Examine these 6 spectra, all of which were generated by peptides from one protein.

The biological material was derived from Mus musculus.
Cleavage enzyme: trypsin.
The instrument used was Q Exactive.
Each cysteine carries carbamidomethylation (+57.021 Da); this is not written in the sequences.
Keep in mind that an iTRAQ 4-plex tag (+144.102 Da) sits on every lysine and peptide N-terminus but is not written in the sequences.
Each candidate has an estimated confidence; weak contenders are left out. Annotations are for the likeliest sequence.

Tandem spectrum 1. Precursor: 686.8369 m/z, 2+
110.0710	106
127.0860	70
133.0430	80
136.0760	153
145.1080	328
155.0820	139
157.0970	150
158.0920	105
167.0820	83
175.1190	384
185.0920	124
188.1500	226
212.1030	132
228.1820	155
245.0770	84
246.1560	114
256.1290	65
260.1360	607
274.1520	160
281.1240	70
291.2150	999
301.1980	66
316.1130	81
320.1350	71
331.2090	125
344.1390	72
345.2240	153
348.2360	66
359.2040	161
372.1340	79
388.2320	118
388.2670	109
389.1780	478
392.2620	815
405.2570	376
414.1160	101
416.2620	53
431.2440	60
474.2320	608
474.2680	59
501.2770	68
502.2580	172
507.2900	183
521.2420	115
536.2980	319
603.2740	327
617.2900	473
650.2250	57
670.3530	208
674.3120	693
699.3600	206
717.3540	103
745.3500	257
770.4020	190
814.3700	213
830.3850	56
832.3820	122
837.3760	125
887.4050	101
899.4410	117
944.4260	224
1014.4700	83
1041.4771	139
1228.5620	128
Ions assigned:
y1: 291.2150
y2: 405.2570
y3: 536.2980
y4: 699.3600
y5: 770.4020
y6: 899.4410
y7: 1014.4700
b1: 260.1360
b2: 359.2040
b3: 474.2320
b4: 603.2740
b5: 674.3120
b6: 837.3760
y2-NH3: 388.2320
a2: 331.2090
internal DE: 245.0770
internal DEA: 316.1130
immonium Y: 136.0760
cleaved tag: 145.1080
Proposed sequence: DVDEAYMNK, probability 0.99

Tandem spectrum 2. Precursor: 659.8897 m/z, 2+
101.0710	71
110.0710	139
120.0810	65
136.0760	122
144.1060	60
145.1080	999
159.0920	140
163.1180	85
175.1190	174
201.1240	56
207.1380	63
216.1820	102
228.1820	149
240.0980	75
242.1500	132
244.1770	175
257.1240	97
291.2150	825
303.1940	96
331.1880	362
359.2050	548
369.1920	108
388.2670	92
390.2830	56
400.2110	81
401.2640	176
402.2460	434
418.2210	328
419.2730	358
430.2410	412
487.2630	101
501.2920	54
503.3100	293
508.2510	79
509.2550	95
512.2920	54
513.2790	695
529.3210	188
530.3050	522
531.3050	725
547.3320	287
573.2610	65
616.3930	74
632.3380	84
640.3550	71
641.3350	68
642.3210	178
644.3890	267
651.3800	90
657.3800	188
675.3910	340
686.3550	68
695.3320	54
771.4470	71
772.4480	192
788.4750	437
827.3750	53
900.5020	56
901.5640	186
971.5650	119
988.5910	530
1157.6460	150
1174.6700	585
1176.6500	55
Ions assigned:
y1: 291.2150
y2: 419.2730
y3: 547.3320
y4: 675.3910
y5: 788.4750
y6: 901.5640
y7: 988.5910
b1: 331.1880
b2: 418.2210
b3: 531.3050
b4: 644.3890
b5: 772.4480
b6: 900.5020
y2-H2O: 401.2640
y2-NH3: 402.2460
y3-H2O: 529.3210
y3-NH3: 530.3050
y4-H2O: 657.3800
y5-NH3: 771.4470
y7-NH3: 971.5650
b2-H2O: 400.2110
a1: 303.1940
a3: 503.3100
a4: 616.3930
precursor-NH3 2+: 651.3800
internal SL: 201.1240
internal LQ: 242.1500
internal QQ: 257.1240
immonium Q: 101.0710
immonium W: 159.0920
cleaved tag: 145.1080
Proposed sequence: WSLLQQQK, probability 0.99

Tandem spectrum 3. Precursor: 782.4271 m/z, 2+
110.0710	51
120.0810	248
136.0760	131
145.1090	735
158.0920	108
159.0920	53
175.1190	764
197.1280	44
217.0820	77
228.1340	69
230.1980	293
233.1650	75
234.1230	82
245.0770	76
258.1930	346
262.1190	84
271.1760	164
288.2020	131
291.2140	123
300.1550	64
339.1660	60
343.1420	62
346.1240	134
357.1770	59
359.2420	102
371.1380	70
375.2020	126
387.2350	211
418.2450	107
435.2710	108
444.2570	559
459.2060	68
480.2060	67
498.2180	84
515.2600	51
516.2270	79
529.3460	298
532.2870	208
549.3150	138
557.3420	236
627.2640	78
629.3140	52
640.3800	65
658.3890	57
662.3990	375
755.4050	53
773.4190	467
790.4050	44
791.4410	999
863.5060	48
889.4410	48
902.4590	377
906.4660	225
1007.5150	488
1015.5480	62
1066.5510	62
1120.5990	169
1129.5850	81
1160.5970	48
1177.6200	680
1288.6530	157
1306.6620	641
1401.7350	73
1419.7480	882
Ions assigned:
y1: 175.1190
y2: 288.2020
y3: 435.2710
y4: 549.3150
y5: 662.3990
y6: 791.4410
y7: 906.4660
y8: 1007.5150
y9: 1120.5990
y10: 1177.6200
y11: 1306.6620
b1: 258.1930
b2: 387.2350
b3: 444.2570
b4: 557.3420
b5: 658.3890
b6: 773.4190
b7: 902.4590
b8: 1015.5480
b9: 1129.5850
y1-NH3: 158.0920
y2-NH3: 271.1760
y3-NH3: 418.2450
y4-NH3: 532.2870
y7-NH3: 889.4410
y10-NH3: 1160.5970
y11-H2O: 1288.6530
b5-H2O: 640.3800
b6-H2O: 755.4050
a1: 230.1980
a2: 359.2420
a4: 529.3460
internal TD: 217.0820
internal IN: 228.1340
internal NF-CO: 234.1230
internal DE: 245.0770
internal NF: 262.1190
internal EGL: 300.1550
internal EIN-H2O: 339.1660
internal TDE: 346.1240
internal EIN: 357.1770
internal INF: 375.2020
internal LTDE: 459.2060
immonium F: 120.0810
cleaved tag: 145.1090
Proposed sequence: LEGLTDEINFLR, probability 0.99

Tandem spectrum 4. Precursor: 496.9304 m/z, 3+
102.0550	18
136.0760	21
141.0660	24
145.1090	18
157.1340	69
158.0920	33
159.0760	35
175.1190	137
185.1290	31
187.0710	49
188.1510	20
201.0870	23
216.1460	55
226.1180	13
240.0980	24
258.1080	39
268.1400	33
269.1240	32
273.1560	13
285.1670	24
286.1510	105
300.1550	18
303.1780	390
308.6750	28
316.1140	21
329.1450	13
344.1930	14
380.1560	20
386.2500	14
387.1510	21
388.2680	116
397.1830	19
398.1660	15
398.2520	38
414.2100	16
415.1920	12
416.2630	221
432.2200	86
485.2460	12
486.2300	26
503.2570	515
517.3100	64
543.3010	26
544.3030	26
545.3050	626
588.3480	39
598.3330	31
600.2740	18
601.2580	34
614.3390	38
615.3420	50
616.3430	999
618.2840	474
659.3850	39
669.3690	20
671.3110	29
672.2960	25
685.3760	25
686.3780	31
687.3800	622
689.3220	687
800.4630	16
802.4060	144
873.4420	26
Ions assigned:
y1: 175.1190
y3: 432.2200
y4: 503.2570
y5: 618.2840
y6: 689.3220
y7: 802.4060
y8: 873.4420
b1: 216.1460
b2: 303.1780
b3: 416.2630
b4: 545.3050
b5: 616.3430
b6: 687.3800
b7: 800.4630
y1-NH3: 158.0920
y2-NH3: 286.1510
y3-H2O: 414.2100
y3-NH3: 415.1920
y4-H2O: 485.2460
y4-NH3: 486.2300
y5-H2O: 600.2740
y5-NH3: 601.2580
y6-H2O: 671.3110
y6-NH3: 672.2960
b2-H2O: 285.1670
b3-H2O: 398.2520
b5-H2O: 598.3330
b6-H2O: 669.3690
a1: 188.1510
a3: 388.2680
a4: 517.3100
a5: 588.3480
a6: 659.3850
internal AI-CO: 157.1340
internal AD-CO: 159.0760
internal AI: 185.1290
internal AD: 187.0710
internal EA: 201.0870
internal EQ-H2O: 240.0980
internal EQ: 258.1080
internal IAD: 300.1550
internal DAE: 316.1140
internal AEQ: 329.1450
internal ADAE: 387.1510
immonium E: 102.0550
cleaved tag: 145.1090
Proposed sequence: ASLEAAIADAEQR, probability 0.99

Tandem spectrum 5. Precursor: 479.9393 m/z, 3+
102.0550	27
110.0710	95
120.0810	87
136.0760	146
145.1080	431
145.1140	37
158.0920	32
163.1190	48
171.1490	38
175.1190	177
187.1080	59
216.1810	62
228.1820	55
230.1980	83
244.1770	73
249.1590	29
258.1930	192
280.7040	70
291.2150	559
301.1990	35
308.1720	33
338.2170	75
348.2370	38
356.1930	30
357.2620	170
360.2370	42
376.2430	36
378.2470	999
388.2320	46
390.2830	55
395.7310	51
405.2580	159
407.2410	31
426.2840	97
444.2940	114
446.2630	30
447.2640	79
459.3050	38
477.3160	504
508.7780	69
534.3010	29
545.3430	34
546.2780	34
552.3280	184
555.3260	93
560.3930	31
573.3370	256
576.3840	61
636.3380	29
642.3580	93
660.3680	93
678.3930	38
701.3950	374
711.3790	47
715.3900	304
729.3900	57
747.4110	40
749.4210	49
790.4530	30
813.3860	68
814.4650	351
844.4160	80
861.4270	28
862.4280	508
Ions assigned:
y1: 291.2150
y2: 378.2470
y3: 477.3160
y4: 576.3840
b1: 258.1930
b2: 357.2620
b3: 444.2940
b4: 573.3370
b5: 660.3680
b7: 862.4280
y2-H2O: 360.2370
y3-H2O: 459.3050
b3-H2O: 426.2840
b4-H2O: 555.3260
b5-H2O: 642.3580
b6-H2O: 729.3900
b7-H2O: 844.4160
a1: 230.1980
a4: 545.3430
internal VS: 187.1080
immonium E: 102.0550
cleaved tag: 145.1080
Proposed sequence: LVSESSDVVSK, probability 0.99

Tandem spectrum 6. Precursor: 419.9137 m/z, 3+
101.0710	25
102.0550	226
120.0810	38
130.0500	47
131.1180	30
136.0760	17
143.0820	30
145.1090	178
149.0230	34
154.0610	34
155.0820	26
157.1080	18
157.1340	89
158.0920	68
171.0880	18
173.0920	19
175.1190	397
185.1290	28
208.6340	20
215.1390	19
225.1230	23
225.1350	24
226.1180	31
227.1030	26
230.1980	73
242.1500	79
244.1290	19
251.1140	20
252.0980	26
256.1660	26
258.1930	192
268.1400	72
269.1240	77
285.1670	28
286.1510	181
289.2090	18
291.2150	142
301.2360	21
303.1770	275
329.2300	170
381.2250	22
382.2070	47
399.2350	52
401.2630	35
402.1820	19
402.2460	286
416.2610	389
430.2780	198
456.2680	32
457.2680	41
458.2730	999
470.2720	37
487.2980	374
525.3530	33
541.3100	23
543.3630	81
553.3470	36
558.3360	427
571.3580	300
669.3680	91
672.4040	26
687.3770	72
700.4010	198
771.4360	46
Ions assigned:
y1: 175.1190
y2: 303.1770
y3: 416.2610
y3 2+: 208.6340
y4: 487.2980
y5: 558.3360
y6: 687.3770
b1: 258.1930
b2: 329.2300
b3: 458.2730
b4: 571.3580
b5: 700.4010
b6: 771.4360
y1-H2O: 157.1080
y1-NH3: 158.0920
y2-H2O: 285.1670
y2-NH3: 286.1510
y3-NH3: 399.2350
y4-NH3: 470.2720
y5-NH3: 541.3100
y6-H2O: 669.3680
b4-H2O: 553.3470
a1: 230.1980
a2: 301.2360
a3: 430.2780
a4: 543.3630
a5: 672.4040
internal AA: 143.0820
internal AL-CO: 157.1340
internal AL: 185.1290
internal LQ: 242.1500
internal AAL: 256.1660
immonium Q: 101.0710
immonium E: 102.0550
cleaved tag: 145.1090
Proposed sequence: LAELEAALQR, probability 0.99

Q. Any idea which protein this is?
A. Keratin, type II cytoskeletal 8 (Krt8, P11679).

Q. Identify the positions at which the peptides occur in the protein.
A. WSLLQQQK (129-136), DVDEAYMNK (205-213), LEGLTDEINFLR (220-231), ASLEAAIADAEQR (335-347), LAELEAALQR (359-368), LVSESSDVVSK (480-490).

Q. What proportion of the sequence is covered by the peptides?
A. Covered: 63 of 490 residues = 13%.